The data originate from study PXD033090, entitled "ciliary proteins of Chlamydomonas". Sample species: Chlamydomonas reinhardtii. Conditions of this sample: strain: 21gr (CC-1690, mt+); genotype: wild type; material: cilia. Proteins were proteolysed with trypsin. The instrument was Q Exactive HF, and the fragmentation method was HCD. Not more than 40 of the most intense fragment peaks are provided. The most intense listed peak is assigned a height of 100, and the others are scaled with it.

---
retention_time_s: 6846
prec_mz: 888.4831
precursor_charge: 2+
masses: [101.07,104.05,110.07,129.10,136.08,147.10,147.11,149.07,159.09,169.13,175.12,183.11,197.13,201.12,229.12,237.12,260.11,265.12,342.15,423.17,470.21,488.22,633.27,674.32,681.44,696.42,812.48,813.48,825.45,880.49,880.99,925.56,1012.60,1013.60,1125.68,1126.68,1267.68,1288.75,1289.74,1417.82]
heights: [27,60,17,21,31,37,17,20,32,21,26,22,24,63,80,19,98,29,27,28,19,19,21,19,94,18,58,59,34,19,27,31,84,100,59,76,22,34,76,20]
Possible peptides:
#1 EVMQYLSIMPIRPAK | secure
Modified residues: none
Formula: C80H134N20O21S2
Share of listed intensity explained: 70%
Bond coverage: 8 of 14
From protein: Trichohyalin-plectin-homology domain-containing protein (CHLRE_02g073500v5, A0A2K3DZY8)
Protein's organism: Chlamydomonas reinhardtii
Neutral mass: 1774.952 Da
Fragment ions:
147.11,y1
681.44,y6
812.48,y7
925.56,y8
1012.60,y9
1125.68,y10
1288.75,y11
229.12,b2
488.22,b4
129.10,y1-H2O
342.15,b3-H2O
470.21,b4-H2O
633.27,b5-H2O
201.12,a2
260.11,internal MQ
423.17,internal MQY
101.07,Q immonium
104.05,M immonium
136.08,Y immonium
813.48,y7 isotope
1013.60,y9 isotope
1126.68,y10 isotope